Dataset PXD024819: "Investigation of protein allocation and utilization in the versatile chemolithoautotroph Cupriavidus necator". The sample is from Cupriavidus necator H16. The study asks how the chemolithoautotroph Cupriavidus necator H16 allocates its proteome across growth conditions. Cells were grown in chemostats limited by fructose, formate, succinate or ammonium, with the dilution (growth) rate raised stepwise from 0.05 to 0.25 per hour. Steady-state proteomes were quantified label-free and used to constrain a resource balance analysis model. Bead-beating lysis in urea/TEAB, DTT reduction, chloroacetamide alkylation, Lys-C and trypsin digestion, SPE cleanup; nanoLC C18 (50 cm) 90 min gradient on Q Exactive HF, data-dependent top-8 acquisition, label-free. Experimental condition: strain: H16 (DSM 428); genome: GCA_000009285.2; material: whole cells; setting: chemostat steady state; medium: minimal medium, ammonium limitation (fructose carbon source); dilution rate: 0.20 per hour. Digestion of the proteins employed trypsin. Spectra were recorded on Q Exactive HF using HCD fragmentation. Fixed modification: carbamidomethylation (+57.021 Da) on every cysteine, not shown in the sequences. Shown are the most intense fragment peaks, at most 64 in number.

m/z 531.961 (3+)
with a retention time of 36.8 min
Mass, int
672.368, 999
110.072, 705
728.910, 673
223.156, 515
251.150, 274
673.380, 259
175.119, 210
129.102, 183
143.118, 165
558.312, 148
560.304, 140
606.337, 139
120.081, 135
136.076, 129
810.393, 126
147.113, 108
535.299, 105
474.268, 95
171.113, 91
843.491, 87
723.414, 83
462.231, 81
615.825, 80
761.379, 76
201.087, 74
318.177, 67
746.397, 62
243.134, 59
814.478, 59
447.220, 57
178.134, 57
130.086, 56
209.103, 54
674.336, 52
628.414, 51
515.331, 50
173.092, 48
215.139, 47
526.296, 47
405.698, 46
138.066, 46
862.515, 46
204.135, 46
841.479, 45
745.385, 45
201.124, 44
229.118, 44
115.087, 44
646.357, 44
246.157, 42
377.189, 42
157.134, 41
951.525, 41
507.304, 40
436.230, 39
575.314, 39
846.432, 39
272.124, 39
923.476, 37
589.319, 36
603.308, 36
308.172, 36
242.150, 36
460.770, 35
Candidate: HILDRLTAAEGLER
Probability correct: 0.99
PTMs: none; Intensity explained: 60%; Cleavages seen: 11 of 13; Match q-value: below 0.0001; Protein match: 2-oxoglutarate dehydrogenase E1 component (odhA, Q59106); Residues: 206-219; Taxon: Cupriavidus necator; Precursor neutral mass: 1592.861 Da
Ion assignments:
  110.072 imm(H)
  143.118 GL-CO internal
  171.113 GL internal
  173.092 TA internal
  175.119 y1
  201.087 AE internal
  201.124 LD-CO internal
  215.139 LT internal
  223.156 a2
  229.118 LD internal
  243.134 LE internal
  251.150 b2
  272.124 AAE internal
  460.770 b8 2+
  474.268 y4
  558.312 y10 2+
  589.319 b11 2+
  603.308 y5
  615.825 y11 2+
  672.368 y12 2+
  728.910 y13 2+
  745.385 y7
  846.432 y8